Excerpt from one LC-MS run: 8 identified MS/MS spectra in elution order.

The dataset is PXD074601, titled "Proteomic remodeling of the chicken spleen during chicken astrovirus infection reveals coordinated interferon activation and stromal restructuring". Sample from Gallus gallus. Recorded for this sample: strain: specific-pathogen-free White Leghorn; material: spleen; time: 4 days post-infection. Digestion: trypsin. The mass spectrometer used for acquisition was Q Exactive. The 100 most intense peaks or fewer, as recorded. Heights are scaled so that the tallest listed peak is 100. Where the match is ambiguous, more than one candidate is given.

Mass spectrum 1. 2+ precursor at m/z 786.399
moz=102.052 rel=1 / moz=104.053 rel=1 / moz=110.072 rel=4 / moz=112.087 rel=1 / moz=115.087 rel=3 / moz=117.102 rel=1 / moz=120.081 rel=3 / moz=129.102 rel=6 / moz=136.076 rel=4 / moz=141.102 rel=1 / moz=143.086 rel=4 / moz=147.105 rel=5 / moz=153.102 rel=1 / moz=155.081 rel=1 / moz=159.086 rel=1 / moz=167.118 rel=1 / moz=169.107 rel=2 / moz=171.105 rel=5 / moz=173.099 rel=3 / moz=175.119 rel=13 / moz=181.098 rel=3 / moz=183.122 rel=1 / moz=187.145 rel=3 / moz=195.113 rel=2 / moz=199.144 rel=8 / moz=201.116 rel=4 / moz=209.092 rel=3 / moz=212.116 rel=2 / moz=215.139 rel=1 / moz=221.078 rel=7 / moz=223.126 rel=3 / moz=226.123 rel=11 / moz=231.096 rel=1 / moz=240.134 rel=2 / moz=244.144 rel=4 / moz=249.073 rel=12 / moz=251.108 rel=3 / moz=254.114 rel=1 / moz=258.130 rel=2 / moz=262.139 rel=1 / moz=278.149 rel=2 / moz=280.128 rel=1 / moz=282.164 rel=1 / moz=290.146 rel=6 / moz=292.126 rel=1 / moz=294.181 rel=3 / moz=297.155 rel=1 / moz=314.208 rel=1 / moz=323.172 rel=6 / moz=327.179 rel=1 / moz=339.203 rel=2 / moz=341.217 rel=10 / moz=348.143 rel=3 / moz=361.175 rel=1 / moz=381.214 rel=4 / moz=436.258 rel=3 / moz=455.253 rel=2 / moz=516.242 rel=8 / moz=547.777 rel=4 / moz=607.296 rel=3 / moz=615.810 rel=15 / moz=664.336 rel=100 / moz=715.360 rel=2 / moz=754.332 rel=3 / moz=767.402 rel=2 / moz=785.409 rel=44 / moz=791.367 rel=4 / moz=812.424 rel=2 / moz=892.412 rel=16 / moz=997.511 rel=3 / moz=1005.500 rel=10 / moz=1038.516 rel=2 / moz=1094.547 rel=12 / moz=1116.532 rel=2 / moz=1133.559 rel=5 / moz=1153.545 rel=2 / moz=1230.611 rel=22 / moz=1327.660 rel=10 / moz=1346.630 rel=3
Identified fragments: 175.119: y1+ +R, 290.146: y2+ +D, 516.242: y4+ +PE, 791.367: y6+ +QF, 892.412: y7+ +T, 1005.500: y8+ +I, 1133.559: y9+ +Q, 1230.611: y10+ +P, 615.810: y10++, 1327.660: y11+ +P, 664.336: y11++, 1116.532: y9-NH3+, 607.296: y10-NH3++, 323.172: b4-H2O+, 1038.516: b10-NH3+, 115.087: a2+, 167.118: int PP-CO, 187.145: int IT-CO, 195.113: int PP, 215.139: int IT, 339.203: int PQI, 436.258: int PPQI, 112.087: imm(R-NH3), 120.081: imm(F)
Match: AATPPQITQFPEDR via the M+1 peak
Chance of being right: 99%
Molecular formula: C69H107N19O23 | Precursor neutral mass: 1570.783 Da (M+1 peak) | Order not fixed by the main ion series: A1-T3, Q9-F10, P11-E12

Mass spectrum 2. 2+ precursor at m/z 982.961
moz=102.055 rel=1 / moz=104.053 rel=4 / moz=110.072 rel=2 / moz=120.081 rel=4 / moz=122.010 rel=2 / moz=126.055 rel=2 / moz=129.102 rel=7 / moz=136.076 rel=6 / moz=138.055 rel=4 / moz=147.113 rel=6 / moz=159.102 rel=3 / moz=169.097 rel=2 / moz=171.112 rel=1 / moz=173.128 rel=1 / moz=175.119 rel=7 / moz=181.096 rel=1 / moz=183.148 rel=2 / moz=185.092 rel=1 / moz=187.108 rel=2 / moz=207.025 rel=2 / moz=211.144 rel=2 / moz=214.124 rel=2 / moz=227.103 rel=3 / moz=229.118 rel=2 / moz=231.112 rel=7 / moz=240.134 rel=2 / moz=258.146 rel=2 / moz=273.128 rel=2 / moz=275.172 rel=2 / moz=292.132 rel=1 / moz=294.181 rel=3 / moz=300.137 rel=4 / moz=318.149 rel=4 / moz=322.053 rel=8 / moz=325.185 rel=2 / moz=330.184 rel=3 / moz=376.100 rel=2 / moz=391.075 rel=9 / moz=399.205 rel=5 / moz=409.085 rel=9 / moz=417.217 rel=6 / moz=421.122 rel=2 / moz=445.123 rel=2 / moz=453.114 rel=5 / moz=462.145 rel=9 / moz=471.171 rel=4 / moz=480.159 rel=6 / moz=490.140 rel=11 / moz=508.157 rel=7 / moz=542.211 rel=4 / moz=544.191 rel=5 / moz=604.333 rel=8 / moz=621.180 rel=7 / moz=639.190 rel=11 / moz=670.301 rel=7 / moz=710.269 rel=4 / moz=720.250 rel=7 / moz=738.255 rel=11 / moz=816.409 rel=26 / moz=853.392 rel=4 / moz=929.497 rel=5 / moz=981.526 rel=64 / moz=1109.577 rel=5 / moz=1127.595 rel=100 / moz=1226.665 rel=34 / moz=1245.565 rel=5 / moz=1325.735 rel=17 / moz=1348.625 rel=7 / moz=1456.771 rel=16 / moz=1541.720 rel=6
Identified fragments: 147.113: y1+ +K, 604.333: y5+, 816.409: y7+ +PD, 929.497: y8+ +L, 1127.595: y10+ +PT, 1226.665: y11+ +V, 1325.735: y12+ +V, 1456.771: y13+ +M, 207.025: b2+ +C[+45.9877]G, 322.053: b3+ +D, 409.085: b4+ +S, 508.157: b5+ +V, 639.190: b6+ +M, 738.255: b7+ +V, 1245.565: b12+, 129.102: y1-H2O+, 1109.577: y10-H2O+, 391.075: b4-H2O+, 490.140: b5-H2O+, 621.180: b6-H2O+, 720.250: b7-H2O+, 122.010: a1+, 480.159: a5+, 710.269: a7+, 169.097: int SV-H2O, 183.148: int LP-CO, 187.108: int SV, 211.144: int LP, 300.137: int SVM-H2O, 318.149: int SVM, 330.184: int VMV, 417.217: int SVMV, 471.171: int PDEE, 542.211: int PDEEA, 670.301: int PDEEAK, 102.055: imm(E), 104.053: imm(M)
Match: C[+45.9877]GDSVMVVPTLPDEEAKK via the M+1 peak
Chance of being right: 99%
Molecular formula: C82H138N20O29S3 | Precursor neutral mass: 1963.907 Da (M+1 peak) | Order not fixed by the main ion series: C1-G2, P9-T10, E14-K17

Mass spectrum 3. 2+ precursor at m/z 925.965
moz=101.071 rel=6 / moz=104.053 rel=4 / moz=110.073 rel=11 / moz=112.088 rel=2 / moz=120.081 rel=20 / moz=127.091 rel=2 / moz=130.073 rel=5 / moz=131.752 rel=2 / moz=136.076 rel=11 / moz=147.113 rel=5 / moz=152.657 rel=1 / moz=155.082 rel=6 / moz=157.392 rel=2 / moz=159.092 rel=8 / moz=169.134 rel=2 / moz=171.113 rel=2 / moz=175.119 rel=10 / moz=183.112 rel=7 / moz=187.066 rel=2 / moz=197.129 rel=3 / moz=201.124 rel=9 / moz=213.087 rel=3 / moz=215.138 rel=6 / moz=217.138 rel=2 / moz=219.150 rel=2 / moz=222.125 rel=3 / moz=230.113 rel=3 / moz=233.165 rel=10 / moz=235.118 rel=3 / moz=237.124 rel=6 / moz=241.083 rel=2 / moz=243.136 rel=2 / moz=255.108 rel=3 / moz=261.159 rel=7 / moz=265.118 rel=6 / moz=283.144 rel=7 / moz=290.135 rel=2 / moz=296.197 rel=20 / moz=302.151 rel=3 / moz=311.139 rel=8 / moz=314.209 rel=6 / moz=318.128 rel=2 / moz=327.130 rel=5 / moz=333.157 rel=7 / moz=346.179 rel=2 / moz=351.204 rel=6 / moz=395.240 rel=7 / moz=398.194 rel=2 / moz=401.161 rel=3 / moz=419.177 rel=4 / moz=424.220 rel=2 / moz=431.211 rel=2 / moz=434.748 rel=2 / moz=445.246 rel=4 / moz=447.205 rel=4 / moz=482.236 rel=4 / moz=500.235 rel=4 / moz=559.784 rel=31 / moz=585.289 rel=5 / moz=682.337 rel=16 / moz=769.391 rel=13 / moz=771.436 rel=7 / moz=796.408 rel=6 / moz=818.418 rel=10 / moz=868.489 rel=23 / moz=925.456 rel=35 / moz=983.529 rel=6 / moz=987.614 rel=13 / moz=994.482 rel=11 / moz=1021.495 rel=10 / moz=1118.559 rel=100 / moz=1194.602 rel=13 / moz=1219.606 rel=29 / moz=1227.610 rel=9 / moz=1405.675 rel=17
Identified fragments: 175.119: y1+ +R, 482.236: y4+ +SGY, 1118.559: y10+, 559.784: y10++, 1219.606: y11+ +T, 1405.675: y12+ +W, 201.124: b2+ +VT, 314.209: b3+ +I, 445.246: b4+ +M, 183.112: b2-H2O+, 296.197: b3-H2O+, 197.129: int TI-H2O, 215.138: int TI, 290.135: int MW-CO, 318.128: int MW, 346.179: int TIM, 401.161: int MWT-H2O, 419.177: int MWT, 424.220: int TPPQ, 431.211: int IMW, 101.071: imm(Q), 104.053: imm(M), 112.088: imm(R-NH3), 136.076: imm(Y), 159.092: imm(W)
Match: VTIMWTPPQSQVSGYR via the M+1 peak
Chance of being right: 99%
Molecular formula: C83H128N22O24S | Precursor neutral mass: 1849.915 Da (M+1 peak) | Order not fixed by the main ion series: V1-T2, P7-V12, S13-Y15

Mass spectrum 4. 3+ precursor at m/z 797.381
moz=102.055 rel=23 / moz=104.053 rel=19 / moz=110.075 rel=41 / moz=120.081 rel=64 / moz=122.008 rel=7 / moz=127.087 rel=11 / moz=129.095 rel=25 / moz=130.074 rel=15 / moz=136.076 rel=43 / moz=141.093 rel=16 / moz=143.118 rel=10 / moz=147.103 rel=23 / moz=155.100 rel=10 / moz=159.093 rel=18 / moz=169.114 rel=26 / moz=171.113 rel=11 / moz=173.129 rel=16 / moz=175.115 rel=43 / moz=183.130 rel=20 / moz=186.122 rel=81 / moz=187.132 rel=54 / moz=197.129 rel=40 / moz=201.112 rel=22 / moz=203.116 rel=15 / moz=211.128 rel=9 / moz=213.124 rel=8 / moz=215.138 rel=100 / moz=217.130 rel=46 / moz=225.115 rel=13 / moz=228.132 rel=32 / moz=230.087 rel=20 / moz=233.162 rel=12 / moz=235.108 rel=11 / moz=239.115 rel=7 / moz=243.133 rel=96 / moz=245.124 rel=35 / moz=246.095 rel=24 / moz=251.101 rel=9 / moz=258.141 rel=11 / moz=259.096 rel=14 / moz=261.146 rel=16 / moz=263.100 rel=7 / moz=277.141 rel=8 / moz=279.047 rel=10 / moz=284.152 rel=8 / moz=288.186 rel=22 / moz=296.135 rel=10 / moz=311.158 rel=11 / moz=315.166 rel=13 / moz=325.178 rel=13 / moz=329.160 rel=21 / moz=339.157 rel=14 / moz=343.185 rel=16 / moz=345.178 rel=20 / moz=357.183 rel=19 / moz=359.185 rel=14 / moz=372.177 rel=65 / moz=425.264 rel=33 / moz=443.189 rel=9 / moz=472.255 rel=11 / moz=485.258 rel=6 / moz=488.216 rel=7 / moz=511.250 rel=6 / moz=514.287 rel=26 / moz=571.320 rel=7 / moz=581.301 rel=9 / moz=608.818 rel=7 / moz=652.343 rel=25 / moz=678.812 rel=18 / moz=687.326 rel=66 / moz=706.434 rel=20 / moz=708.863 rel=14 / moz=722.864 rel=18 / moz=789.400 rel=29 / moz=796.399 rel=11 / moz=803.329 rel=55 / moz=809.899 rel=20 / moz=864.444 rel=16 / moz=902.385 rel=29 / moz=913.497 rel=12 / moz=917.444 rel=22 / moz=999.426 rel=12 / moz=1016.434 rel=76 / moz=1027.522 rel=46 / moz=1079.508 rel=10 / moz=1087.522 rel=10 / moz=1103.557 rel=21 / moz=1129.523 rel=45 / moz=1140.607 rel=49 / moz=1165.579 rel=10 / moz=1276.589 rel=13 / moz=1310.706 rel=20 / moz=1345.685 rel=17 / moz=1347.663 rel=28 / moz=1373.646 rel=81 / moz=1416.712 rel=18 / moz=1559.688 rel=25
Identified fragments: 175.115: y1+ +R, 425.264: y3+ +HL, 803.329: y6+ +NC[+45.9877]D, 902.385: y7+ +V, 1016.434: y8+ +N, 1129.523: y9+ +L, 1276.589: y10+ +F, 1373.646: y11+ +P, 687.326: y11++, 1559.688: y13+ +GE, 243.133: b2+ +LE, 372.177: b3+ +E, 485.258: b4+ +I, 443.189: y7-NH3++, 999.426: y8-NH3+, 678.812: y11-NH3++, 581.301: b5-H2O+, 215.138: a2+, 472.255: int PFLN, 488.216: int EINM, 571.320: int PFLNV, 102.055: imm(E), 104.053: imm(M), 120.081: imm(F)
Match: LEEINMVGEPFLNVNC[+45.9877]DHLR via the M+2 peak
Chance of being right: 98%
Molecular formula: C102H162N28O32S3 | Precursor neutral mass: 2389.121 Da (M+2 peak) | Order not fixed by the main ion series: L1-E2, N5-V7, G8-E9, N15-D17, H18-L19

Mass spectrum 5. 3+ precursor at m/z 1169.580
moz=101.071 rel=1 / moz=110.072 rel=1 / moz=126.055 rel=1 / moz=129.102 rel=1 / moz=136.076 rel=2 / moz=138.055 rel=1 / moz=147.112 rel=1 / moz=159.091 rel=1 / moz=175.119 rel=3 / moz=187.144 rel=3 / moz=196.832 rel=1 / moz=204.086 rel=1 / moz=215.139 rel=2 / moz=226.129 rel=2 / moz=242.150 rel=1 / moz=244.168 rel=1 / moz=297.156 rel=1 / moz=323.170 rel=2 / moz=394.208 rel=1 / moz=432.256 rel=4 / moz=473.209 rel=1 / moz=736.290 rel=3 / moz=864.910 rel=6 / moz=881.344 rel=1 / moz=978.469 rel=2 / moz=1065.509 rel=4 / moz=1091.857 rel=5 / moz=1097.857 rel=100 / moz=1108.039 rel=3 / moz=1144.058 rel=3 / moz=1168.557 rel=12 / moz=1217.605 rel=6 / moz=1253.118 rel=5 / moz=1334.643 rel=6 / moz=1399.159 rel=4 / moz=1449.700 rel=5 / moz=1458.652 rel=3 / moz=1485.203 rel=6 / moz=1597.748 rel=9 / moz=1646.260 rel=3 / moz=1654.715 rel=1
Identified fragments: 175.119: y1+ +R, 432.256: y4+ +SAV, 864.910: y16++, 978.469: y18++ +QV, 1144.058: y21++ +AFI, 1217.605: y22++ +F, 1253.118: y23++ +A, 1334.643: y24++ +Y, 1399.159: y25++ +E, 1449.700: y26++ +T, 1485.203: y27++ +A, 1597.748: y29++ +PQ, 1065.509: y29+++, 215.139: b2+ +TL, 187.144: a2+, 297.156: int PQA, 323.170: int PPQ, 394.208: int PPQA, 101.071: imm(Q), 136.076: imm(Y)
Match: TLPPQATEYAFAFIQVPQDEEARADAVDSAVR via the M+1 peak
Chance of being right: 90%
Molecular formula: C155H237N41O52 | Precursor neutral mass: 3505.718 Da (M+1 peak) | Order not fixed by the main ion series: T1-L2, P4-Q5, A12-I14, Q15-V16, P17-D28, S29-V31

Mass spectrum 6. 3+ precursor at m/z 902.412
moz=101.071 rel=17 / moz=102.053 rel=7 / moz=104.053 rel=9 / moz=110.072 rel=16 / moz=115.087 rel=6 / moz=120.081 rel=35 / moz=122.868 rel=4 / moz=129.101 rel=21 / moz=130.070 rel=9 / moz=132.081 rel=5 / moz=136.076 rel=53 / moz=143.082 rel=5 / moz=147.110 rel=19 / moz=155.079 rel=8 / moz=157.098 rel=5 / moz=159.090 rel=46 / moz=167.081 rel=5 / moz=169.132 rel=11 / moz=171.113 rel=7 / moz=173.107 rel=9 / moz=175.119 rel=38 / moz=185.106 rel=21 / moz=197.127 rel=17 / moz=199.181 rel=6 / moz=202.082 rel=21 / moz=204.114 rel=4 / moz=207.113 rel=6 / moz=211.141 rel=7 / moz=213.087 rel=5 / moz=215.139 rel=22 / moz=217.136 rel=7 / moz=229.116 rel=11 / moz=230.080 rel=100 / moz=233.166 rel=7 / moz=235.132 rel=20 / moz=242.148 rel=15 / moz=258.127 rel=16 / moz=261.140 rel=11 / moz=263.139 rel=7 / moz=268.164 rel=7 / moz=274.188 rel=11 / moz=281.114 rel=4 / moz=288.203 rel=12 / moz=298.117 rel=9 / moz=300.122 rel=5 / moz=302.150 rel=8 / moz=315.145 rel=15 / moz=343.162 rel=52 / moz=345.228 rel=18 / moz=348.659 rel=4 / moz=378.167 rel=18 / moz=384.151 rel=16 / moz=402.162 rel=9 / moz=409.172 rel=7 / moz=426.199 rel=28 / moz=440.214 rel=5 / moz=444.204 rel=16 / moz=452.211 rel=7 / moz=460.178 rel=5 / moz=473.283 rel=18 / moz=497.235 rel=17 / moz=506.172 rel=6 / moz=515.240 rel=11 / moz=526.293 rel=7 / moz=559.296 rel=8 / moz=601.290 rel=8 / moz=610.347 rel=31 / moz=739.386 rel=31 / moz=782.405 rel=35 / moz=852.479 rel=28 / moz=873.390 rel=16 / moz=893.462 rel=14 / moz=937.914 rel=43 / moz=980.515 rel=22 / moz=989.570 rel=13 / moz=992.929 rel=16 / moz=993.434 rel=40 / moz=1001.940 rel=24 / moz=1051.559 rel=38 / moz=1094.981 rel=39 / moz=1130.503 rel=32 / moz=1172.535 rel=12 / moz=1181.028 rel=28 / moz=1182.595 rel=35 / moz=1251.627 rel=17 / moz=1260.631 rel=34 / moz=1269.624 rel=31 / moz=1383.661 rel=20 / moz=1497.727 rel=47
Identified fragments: 175.119: y1+ +R, 274.188: y2+ +V, 345.228: y3+ +A, 473.283: y4+ +Q, 610.347: y5+ +H, 739.386: y6+ +E, 852.479: y7+ +L, 980.515: y8+ +Q, 1051.559: y9+ +A, 526.293: y9++, 1182.595: y10+ +M, 1269.624: y11+ +S, 1383.661: y12+ +N, 1497.727: y13+ +N, 873.390: y15++ +C[+45.9877]V, 937.914: y16++ +E, 1001.940: y17++ +Q, 1094.981: y18++ +W, 1130.503: y19++ +A, 1181.028: y20++ +T, 230.080: b2+ +ND, 343.162: b3+ +I, 444.204: b4+ +T, 515.240: b5+ +A, 1251.627: y11-H2O+, 992.929: y17-H2O++, 993.434: y17-NH3++, 1172.535: y20-NH3++, 426.199: b4-H2O+, 497.235: b5-H2O+, 202.082: a2+, 171.113: int AV, 197.127: int IT-H2O, 215.139: int IT, 229.116: int DI, 242.148: int QL, 315.145: int WQ, 506.172: int QEC[+45.9877]V, 101.071: imm(Q), 104.053: imm(M), 110.072: imm(H), 159.090: imm(W)
Match: NDITAWQEC[+45.9877]VNNSMAQLEHQAVR via the M+2 peak
Chance of being right: 99%
Molecular formula: C111H175N35O38S3 | Precursor neutral mass: 2704.214 Da (M+2 peak) | Order not fixed by the main ion series: N1-D2, C9-V10

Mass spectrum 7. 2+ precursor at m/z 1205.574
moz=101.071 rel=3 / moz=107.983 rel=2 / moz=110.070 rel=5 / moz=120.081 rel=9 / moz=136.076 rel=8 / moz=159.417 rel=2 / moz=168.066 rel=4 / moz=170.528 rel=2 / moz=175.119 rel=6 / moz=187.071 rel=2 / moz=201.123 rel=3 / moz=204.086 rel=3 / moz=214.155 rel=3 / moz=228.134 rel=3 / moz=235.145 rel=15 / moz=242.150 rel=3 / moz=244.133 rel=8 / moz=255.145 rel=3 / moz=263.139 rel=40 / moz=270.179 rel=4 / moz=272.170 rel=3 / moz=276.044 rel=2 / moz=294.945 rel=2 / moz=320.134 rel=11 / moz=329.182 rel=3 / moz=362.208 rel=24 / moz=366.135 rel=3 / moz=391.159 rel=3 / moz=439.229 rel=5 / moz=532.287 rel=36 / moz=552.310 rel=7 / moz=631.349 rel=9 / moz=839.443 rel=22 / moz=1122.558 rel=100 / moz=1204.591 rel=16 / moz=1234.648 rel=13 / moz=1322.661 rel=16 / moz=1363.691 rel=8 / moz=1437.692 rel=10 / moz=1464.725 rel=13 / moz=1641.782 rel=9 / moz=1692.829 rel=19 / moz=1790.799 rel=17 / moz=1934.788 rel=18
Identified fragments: 175.119: y1+ +R, 439.229: y3+ +YT, 552.310: y4+ +L, 839.443: y7+ +MGV, 1122.558: y10+ +PAD, 1322.661: y12+ +SI, 1437.692: y13+ +D, 1641.782: y15+ +GF, 1790.799: y16+ +C[+45.9877], 263.139: b2+ +VY, 362.208: b3+ +V, 235.145: a2+, 187.071: int AD, 201.123: int SI, 270.179: int VIG, 120.081: imm(F), 136.076: imm(Y)
Match: VYVIGSC[+45.9877]GFDSIPADMGVLYTR via the M+1 peak
Chance of being right: 99%
Molecular formula: C107H165N25O32S3 | Precursor neutral mass: 2409.133 Da (M+1 peak) | Order not fixed by the main ion series: V1-Y2, I4-S6, G8-F9, S11-I12, P13-D15, M16-V18, Y20-T21

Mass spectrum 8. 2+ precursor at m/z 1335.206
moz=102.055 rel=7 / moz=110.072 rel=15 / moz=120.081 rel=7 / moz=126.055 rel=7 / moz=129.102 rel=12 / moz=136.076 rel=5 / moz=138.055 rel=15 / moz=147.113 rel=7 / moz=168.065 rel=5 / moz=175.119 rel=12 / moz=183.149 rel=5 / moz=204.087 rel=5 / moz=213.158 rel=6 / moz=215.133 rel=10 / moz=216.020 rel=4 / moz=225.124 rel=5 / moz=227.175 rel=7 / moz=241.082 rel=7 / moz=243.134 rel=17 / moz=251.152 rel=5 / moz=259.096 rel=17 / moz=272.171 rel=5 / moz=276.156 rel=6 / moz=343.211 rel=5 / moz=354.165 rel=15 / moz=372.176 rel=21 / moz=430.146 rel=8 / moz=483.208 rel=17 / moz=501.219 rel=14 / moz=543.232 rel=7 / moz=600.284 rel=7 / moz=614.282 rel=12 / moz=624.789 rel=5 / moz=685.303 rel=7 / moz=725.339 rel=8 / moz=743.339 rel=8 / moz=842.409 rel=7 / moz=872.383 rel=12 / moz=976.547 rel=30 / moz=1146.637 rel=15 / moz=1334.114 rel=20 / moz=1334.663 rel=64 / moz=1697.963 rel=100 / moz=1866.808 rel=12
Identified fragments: 147.113: y1+ +K, 976.547: y9+, 1697.963: y17+, 243.134: b2+ +EL, 372.176: b3+ +E, 501.219: b4+ +E, 743.339: b6+ +LE, 872.383: b7+ +E, 129.102: y1-H2O+, 225.124: b2-H2O+, 354.165: b3-H2O+, 483.208: b4-H2O+, 725.339: b6-H2O+, 102.055: a1+, 213.158: int VL, 120.081: imm(F)
Match: ELEELEEVPAGNVLGIGGLQDFVLK via the M+1 peak
Chance of being right: 90%
Molecular formula: C120H194N28O40 | Precursor neutral mass: 2668.397 Da (M+1 peak) | Order not fixed by the main ion series: E1-L2, L5-E6, P9-I16, G17-L24